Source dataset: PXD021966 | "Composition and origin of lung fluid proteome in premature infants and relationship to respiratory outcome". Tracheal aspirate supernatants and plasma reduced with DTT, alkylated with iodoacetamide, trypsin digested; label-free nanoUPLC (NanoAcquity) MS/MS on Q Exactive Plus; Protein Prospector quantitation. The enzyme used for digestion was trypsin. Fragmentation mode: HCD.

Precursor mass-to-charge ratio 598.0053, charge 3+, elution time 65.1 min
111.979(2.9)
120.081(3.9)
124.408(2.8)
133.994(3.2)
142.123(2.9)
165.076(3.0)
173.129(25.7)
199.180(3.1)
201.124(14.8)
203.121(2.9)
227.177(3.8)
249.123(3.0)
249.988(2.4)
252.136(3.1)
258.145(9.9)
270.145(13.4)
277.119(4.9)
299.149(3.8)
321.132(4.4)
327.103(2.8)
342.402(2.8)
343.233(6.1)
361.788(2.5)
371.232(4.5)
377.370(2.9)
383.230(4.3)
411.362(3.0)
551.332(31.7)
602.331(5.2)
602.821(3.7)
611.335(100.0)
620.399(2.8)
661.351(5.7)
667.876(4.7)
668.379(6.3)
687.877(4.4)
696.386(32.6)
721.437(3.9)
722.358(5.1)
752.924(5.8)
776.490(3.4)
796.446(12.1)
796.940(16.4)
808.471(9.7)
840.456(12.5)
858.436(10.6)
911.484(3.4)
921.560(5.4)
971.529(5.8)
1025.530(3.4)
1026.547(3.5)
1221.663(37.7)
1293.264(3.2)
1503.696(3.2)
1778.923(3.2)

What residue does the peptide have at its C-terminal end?
K, that is, lysine.

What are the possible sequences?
{"LSSLGIPVNHLIEGSQK": "99%"}

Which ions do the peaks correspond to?
a2 at 173.129; LI-CO internal at 199.180; b2 at 201.124; LI internal at 227.177; y2-NH3 at 258.145; b3-H2O at 270.145; SLGI internal at 371.232; b4-H2O at 383.230; y11-H2O^2 at 602.331; y11-NH3^2 at 602.821; y11^2 at 611.335; y6 at 661.351; y12^2 at 667.876; y12^2 isotope at 668.379; y13-NH3^2 at 687.877; y13^2 at 696.386; y14^2 at 752.924; y15^2 at 796.446; y15^2 isotope at 796.940; y8 at 911.484; y9 at 1025.530; y11 at 1221.663

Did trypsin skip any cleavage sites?
No, none.

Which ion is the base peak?
The peak at m/z 611.335 is y11^2: the last 11 residues (PVNHLIEGSQK), charge 2+.

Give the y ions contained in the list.
y6, y8, y9, y11, y12, y13, y14 and y15.